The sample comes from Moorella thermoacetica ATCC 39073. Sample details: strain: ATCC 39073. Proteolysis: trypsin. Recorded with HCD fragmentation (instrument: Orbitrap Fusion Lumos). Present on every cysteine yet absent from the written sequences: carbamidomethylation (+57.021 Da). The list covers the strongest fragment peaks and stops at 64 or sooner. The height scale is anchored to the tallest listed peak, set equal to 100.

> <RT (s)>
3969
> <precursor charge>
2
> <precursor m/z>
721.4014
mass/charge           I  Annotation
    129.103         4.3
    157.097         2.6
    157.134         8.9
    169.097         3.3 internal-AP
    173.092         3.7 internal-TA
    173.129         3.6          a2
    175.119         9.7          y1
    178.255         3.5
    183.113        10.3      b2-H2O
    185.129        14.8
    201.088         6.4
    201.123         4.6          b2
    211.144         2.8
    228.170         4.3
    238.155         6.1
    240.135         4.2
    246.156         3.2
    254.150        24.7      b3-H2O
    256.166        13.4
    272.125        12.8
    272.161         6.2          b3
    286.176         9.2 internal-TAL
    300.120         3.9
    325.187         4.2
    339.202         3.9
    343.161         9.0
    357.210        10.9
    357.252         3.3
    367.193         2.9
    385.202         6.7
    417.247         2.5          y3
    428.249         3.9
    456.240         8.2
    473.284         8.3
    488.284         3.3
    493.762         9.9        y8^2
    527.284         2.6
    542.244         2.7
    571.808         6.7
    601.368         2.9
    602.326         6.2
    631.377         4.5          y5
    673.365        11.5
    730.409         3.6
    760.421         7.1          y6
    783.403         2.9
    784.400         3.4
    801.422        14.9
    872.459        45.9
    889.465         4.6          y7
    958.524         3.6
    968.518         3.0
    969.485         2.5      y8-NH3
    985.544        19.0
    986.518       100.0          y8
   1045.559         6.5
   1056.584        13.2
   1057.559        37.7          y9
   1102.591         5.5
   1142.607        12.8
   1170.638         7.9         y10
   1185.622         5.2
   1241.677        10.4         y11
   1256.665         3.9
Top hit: VTALAPEELTIER [very strong]
Mods: none; Molecular formula: C63H108N16O22; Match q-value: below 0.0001
Probably co-isolated: LAAEAIAQAEGAVAR, charge 2, m/z 720.89; its peaks: b2 185.129, y2 246.156, b3 256.166, y5 473.284, y6 602.326, y7 673.365, y8 801.422, y9 872.459, y10 985.544, y11 1056.584, y12 1185.622, y13 1256.665